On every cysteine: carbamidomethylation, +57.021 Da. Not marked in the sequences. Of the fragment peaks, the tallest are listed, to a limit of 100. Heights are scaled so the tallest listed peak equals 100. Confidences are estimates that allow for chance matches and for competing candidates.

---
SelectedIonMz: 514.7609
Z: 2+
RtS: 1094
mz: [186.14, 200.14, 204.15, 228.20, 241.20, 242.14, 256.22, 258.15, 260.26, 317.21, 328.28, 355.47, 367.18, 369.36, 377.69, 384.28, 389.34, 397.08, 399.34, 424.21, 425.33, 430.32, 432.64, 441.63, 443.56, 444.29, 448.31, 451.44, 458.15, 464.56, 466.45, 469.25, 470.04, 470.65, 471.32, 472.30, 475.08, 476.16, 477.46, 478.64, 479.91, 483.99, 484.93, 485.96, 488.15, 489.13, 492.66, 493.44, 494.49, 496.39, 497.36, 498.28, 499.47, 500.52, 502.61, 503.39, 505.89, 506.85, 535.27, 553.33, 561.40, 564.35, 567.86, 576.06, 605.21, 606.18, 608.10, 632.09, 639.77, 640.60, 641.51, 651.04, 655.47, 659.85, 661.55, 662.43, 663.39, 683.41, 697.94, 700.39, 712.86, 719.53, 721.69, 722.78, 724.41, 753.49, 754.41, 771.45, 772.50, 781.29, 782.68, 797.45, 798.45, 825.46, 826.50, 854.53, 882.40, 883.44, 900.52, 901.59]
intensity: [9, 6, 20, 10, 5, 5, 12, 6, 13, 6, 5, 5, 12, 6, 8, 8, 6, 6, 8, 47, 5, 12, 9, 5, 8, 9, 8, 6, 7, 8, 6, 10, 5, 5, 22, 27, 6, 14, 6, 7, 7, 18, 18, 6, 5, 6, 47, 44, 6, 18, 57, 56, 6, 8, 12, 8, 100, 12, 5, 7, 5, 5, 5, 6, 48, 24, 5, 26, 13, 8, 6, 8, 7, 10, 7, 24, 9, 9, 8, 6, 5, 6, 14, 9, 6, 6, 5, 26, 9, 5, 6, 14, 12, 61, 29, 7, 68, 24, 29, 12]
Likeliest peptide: TRAFEGYGK
Confidence: 0.99
Also possible: nothing close
Elemental formula: C46H69N13O14
Calculated mass: 1027.5087 Da
Mass error: -1.4 ppm
Intensity explained: 39%
Bond coverage: 7 of 8
Protein match: Cysteine--tRNA ligase (cysS, Q06752)
Taxon: Bacillus subtilis
Observed mass: 1027.507 Da
Residues whose order the peaks leave open: T1-R2
Annotation: 186.14 is y2-H2O | 204.15 is y2 | 241.20 is b2-NH3 | 258.15 is b2 | 367.18 is y3 | 424.21 is y4 | 425.33 is y4 iso1 | 476.16 is b4 | 505.89 is precursor-H2O²⁺ | 535.27 is y5-H2O | 553.33 is y5 | 605.21 is b5 | 606.18 is b5 iso1 | 662.43 is b6 | 663.39 is b6 iso1 | 700.39 is y6 | 771.45 is y7 | 772.50 is y7 iso1 | 825.46 is b7 | 826.50 is b7 iso1 | 882.40 is b8 | 883.44 is b8 iso1

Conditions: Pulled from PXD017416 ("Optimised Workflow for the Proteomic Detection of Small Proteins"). Taxon: Bacillus subtilis subsp. subtilis str. 168. Sample conditions: strain: 168 trp+; material: cells; extract: Lys-C digest; method: LTQ Orbitrap Elite, CID. The fragmentation method was CID. Low-resolution MS/MS; allow 0.5 m/z on fragment masses.